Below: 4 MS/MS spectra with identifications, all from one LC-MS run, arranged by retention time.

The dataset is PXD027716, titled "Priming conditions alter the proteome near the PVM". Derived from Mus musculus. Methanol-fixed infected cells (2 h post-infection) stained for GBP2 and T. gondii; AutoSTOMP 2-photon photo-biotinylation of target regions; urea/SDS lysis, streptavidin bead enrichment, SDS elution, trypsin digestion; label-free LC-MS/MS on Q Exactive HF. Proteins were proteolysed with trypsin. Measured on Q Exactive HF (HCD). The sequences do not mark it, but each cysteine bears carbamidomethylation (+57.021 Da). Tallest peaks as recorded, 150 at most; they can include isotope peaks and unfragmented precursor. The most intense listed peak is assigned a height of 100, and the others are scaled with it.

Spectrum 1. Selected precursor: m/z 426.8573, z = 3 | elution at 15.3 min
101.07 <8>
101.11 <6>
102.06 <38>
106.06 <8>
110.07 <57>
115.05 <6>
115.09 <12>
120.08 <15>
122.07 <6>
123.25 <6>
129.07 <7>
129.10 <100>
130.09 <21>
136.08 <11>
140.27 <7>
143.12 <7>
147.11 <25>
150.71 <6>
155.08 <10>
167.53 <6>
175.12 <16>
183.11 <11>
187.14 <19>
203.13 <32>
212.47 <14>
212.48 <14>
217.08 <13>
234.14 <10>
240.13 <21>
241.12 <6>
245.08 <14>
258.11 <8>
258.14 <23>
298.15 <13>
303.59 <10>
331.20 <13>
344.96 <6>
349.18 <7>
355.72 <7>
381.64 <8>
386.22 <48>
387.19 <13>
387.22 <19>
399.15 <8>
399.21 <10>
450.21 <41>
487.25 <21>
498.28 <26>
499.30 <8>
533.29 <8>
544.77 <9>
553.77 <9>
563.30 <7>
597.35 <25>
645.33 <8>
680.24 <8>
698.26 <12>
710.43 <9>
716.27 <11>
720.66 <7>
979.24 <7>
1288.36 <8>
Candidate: TCHSETLGAM[Oxidation]R
Assignment confidence: 0.90
Chemical formula: C49H83N17O19S2; Intensity explained: 28%; Bond coverage: 4 of 10; Order not shown by the fragments: T1-H3, S4-T6, G8-M10
Annotated peaks:
102.06	Imm-E
110.07	Imm-H
175.12	y1
386.22	y4-CH4SO
387.22	y4-CH4SO M+1
399.15	b3
450.21	y4
499.30	y5-CH4SO
563.30	y5
698.26	b6-H2O
716.27	b6

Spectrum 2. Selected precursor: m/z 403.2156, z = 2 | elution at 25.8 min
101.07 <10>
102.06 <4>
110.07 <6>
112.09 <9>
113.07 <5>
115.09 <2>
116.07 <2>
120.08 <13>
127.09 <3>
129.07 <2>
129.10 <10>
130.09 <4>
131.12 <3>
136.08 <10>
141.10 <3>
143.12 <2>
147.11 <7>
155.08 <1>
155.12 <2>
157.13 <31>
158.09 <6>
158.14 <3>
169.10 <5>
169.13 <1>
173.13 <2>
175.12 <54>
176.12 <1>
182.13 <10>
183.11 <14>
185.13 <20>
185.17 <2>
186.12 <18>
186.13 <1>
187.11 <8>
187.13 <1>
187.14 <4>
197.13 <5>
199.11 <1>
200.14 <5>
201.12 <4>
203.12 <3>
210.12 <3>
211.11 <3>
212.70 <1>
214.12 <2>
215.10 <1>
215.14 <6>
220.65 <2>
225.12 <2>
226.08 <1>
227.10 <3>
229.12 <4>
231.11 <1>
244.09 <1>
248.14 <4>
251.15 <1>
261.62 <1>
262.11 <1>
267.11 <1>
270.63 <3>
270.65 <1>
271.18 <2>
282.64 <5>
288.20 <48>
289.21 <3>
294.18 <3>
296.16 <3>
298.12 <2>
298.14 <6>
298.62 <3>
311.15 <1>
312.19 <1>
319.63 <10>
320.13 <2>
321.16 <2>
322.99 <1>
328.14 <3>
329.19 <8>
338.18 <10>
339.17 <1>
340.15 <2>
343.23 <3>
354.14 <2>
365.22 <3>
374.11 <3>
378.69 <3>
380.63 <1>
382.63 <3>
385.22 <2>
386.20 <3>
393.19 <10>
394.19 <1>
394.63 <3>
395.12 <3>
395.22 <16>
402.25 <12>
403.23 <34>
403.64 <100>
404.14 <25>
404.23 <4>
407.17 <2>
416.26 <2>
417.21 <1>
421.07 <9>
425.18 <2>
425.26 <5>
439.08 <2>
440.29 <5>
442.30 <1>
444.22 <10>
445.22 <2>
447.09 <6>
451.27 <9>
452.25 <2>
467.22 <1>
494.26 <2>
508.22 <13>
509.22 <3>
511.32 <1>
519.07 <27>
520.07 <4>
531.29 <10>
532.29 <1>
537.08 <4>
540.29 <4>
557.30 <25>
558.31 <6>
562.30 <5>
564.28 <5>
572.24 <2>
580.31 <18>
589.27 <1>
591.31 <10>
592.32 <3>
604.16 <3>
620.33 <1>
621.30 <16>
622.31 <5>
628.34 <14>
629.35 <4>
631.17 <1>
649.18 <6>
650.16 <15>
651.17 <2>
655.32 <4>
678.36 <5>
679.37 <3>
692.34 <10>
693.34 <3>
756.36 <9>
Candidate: LALDAM[Oxidation]R
Assignment confidence: 0.98
Chemical formula: C33H60N10O11S; Intensity explained: 25%; Bond coverage: 5 of 6; Order not shown by the fragments: A5-M6
Annotated peaks:
112.09	Imm-R-NH3
157.13	a2
158.09	y1-NH3
158.14	a2 M+1
175.12	y1
176.12	y1 M+1
185.13	b2
186.13	b2 M+1
311.15	y5^2
329.19	y3-CH4SO
393.19	y3
394.19	y3 M+1
444.22	y4-CH4SO
508.22	y4
509.22	y4 M+1
557.30	y5-CH4SO
558.31	y5-CH4SO M+1
621.30	y5
622.31	y5 M+1
628.34	y6-CH4SO
629.35	y6-CH4SO M+1
692.34	y6
693.34	y6 M+1

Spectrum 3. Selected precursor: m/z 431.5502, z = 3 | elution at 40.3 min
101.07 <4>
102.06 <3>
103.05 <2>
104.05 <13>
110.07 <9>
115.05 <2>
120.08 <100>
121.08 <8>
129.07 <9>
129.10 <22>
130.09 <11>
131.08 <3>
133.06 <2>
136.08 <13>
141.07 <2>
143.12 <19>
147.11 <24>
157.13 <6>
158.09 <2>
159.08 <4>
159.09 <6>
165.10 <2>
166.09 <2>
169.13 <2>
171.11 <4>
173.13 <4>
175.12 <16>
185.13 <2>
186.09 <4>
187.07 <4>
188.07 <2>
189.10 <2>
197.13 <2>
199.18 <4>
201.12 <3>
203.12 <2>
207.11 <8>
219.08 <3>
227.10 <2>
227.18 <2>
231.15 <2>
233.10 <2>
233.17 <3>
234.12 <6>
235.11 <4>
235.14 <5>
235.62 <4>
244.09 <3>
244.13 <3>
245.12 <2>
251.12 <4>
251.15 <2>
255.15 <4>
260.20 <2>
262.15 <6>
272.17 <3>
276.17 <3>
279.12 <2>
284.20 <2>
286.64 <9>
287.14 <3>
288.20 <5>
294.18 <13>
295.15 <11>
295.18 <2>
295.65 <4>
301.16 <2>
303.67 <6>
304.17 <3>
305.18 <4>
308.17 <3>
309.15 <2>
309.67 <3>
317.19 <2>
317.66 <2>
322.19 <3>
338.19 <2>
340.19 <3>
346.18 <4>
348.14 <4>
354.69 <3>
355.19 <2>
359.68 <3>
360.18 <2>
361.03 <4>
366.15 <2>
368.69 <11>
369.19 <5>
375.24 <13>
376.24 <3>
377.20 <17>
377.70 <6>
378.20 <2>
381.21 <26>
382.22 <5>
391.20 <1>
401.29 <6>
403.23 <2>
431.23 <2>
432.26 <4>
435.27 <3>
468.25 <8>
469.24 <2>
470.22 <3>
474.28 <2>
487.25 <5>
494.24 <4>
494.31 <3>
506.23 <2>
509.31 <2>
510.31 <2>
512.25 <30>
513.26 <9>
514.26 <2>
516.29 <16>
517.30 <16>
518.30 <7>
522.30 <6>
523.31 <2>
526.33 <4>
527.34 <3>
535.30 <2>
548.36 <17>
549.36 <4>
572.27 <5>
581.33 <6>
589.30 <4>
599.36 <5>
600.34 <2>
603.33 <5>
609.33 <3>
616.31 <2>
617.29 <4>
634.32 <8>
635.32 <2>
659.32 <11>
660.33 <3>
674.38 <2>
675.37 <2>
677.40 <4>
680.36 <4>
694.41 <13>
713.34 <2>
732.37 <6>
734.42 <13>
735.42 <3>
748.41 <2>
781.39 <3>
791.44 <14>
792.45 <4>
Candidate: KKDDFFMSFK
Assignment confidence: 0.99
Chemical formula: C61H89N13O16S; Intensity explained: 38%; Bond coverage: 7 of 9; Order not shown by the fragments: none
Annotated peaks:
104.05	Imm-M
120.08	Imm-F
121.08	Imm-F M+1
129.10	b2^2
130.09	y1-NH3
147.11	y1
235.62	b4-NH3^2
244.13	b4^2
276.17	y2-H2O
294.18	y2
295.18	y2 M+1
309.15	b5-NH3^2
317.66	b5^2
348.14	int. FMS-H2O
366.15	int. FMS
381.21	y3
382.22	y3 M+1
391.20	b6^2
469.24	b4-H2O
470.22	b4-NH3
487.25	b4
494.24	y4-H2O
506.23	int. KDDF
512.25	y4
513.26	y4 M+1
514.26	y4 M+2
616.31	b5-H2O
617.29	b5-NH3
634.32	b5
635.32	b5 M+1
659.32	y5
660.33	y5 M+1
781.39	b6
Likely also present: AGGEFLLR [z=2] - b2 129.07, y1 175.12, b3 186.09, y2 288.20, y3 401.29, y4 548.36, y5 677.40, y6 734.42, y7 791.44

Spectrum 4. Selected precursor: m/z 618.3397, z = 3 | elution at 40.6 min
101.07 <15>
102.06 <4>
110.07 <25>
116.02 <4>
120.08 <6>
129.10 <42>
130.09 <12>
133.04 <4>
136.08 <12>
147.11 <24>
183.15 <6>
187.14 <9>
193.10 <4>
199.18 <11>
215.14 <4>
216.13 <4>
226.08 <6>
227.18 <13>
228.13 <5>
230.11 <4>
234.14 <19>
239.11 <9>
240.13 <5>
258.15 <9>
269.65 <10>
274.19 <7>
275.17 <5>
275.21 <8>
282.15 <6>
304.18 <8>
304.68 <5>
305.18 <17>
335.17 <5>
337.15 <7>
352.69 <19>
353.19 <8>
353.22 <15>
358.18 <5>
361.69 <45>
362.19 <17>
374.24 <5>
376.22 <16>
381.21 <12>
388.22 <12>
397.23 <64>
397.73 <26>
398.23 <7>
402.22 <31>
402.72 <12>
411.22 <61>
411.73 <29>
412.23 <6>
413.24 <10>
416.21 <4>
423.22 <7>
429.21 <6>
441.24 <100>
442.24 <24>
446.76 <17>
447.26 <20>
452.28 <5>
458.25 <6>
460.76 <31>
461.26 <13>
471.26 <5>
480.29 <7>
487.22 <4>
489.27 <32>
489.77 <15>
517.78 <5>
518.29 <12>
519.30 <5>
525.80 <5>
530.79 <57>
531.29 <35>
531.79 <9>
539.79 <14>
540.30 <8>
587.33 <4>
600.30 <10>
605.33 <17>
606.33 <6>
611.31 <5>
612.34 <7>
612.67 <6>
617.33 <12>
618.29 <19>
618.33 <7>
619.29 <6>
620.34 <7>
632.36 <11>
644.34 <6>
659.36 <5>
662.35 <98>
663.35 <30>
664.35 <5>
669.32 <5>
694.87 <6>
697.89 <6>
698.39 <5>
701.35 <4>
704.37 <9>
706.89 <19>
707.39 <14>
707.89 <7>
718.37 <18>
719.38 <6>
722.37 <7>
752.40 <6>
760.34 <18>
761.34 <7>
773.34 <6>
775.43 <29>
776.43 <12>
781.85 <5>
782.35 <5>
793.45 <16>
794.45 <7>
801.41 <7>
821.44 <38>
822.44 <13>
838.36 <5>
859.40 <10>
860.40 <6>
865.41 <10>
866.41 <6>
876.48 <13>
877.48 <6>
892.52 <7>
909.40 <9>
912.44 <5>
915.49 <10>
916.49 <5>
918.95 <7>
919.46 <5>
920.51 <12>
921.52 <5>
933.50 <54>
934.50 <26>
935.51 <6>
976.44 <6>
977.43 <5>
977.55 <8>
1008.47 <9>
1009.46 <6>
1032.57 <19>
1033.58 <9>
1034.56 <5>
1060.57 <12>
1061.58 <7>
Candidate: RFHPPSVVGTLGSAAAASK
Assignment confidence: 0.99
Chemical formula: C82H133N25O24; Intensity explained: 72%; Bond coverage: 16 of 18; Order not shown by the fragments: R1-F2, P5-S6
Annotated peaks:
110.07	Imm-H
120.08	Imm-F
129.10	y1-H2O
130.09	y1-NH3
147.11	y1
187.14	int. TL-CO
215.14	int. TL
216.13	y2-H2O
230.11	int. SAA
234.14	y2
240.13	int. VGT-H2O
258.15	int. VGT
269.65	b4^2
282.15	int. PPS
304.18	b2
305.18	y3
352.69	b6-H2O^2
353.19	b6-H2O^2 M+1
361.69	b6^2
362.19	b6^2 M+1
376.22	y4
381.21	int. PPSV
388.22	y9^2
402.22	b7-H2O^2
402.72	b7-H2O^2 M+1
411.22	b7^2
411.73	b7^2 M+1
412.23	b7^2 M+2
413.24	a3
423.22	b3-H2O
441.24	b3
442.24	b3 M+1
447.26	y5
458.25	y11-H2O^2
460.76	b8^2
461.26	b8^2 M+1
480.29	int. PPSVV
489.27	b9^2
489.77	b9^2 M+1
518.29	y6
519.30	y6 M+1
530.79	b10-H2O^2
531.29	b10-H2O^2 M+1
531.79	b10-H2O^2 M+2
539.79	b10^2
540.30	b10^2 M+1
587.33	b11-H2O^2
605.33	y7
606.33	y7 M+1
612.34	prec-H2O^3
612.67	prec-H2O^3 M+1
644.34	y8-H2O
659.36	b13-H2O^2
662.35	y8
663.35	y8 M+1
664.35	y8 M+2
694.87	b14-H2O^2
697.89	y16-H2O^2
698.39	y16-H2O^2 M+1
704.37	b6-H2O
706.89	y16^2
707.39	y16^2 M+1
707.89	y16^2 M+2
722.37	b6
775.43	y9
776.43	y9 M+1
793.45	a7
794.45	a7 M+1
821.44	b7
822.44	b7 M+1
876.48	y10
877.48	y10 M+1
892.52	a8
915.49	y11-H2O
916.49	y11-H2O M+1
920.51	b8
921.52	b8 M+1
933.50	y11
934.50	y11 M+1
935.51	y11 M+2
1032.57	y12
1033.58	y12 M+1
1060.57	b10-H2O
1061.58	b10-H2O M+1
Likely also present: LPLM[Oxidation]ECVQM[Oxidation]TQDVQK [z=3] - y2 275.17, y3 374.24, b4 471.26, b5 600.30, y5 617.33, y6 718.37, b6 760.34, b7 859.40, y7 865.41